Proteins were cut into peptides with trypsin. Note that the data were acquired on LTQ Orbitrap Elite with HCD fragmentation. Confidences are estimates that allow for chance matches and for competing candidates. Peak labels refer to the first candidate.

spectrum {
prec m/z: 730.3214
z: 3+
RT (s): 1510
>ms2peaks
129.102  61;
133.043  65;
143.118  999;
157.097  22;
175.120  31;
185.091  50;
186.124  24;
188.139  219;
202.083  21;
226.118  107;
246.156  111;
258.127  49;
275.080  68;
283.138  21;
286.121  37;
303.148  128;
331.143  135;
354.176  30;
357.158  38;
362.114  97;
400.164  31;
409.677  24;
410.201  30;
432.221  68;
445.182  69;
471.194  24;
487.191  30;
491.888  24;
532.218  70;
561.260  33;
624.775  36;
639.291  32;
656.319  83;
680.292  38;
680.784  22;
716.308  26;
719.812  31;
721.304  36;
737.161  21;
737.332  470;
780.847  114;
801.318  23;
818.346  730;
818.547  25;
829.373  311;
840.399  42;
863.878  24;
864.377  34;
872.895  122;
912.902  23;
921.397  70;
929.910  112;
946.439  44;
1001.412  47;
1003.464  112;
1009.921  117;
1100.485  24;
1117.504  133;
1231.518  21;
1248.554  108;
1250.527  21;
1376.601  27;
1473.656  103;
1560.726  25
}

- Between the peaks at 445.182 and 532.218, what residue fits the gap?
  Delta = 87.036; match: serine (S) (residue mass 87.032).

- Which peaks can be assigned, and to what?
  133.04 (C(cam) immonium), 143.12 (a_1), 157.10 (internal SP-CO), 175.12 (y_1), 185.09 (internal SP), 186.12 (internal GK), 202.08 (internal NS), 226.12 (internal PQ), 246.16 (y_2), 275.08 (internal C(cam)N), 303.15 (a_2), 331.14 (b_2), 357.16 (internal PQM), 362.11 (internal C(cam)NS), 409.68 (y_7++), 410.20 (internal PSPQ), 432.22 (y_4), 445.18 (b_3), 532.22 (b_4), 561.26 (y_5), 624.78 (y_11++), 656.32 (internal PQMNGK), 680.29 (y_12-NH3++), 716.31 (b_6), 737.33 (y_13++), 780.85 (y_14++), 801.32 (y_7-NH3), 818.35 (y_7), 829.37 (y_15++), 863.88 (y_16-H2O++), 864.38 (y_16-NH3++), 872.90 (y_16++), 921.40 (y_17-NH3++), 929.91 (y_17++), 946.44 (y_8), 1001.41 (y_18-NH3++), 1003.46 (y_9), 1009.92 (y_18++), 1100.49 (y_10-NH3), 1117.50 (y_10), 1231.52 (y_11-NH3), 1248.55 (y_11), 1376.60 (y_12), 1473.66 (y_13)

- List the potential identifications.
  (cam)-LC(cam)NSPSPQMNGKPC(cam)EGEAR, highly likely, 85%

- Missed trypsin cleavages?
  The peptide contains none.

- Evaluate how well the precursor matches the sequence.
  The error is -1.6 ppm, given a calculated m/z of 730.3226.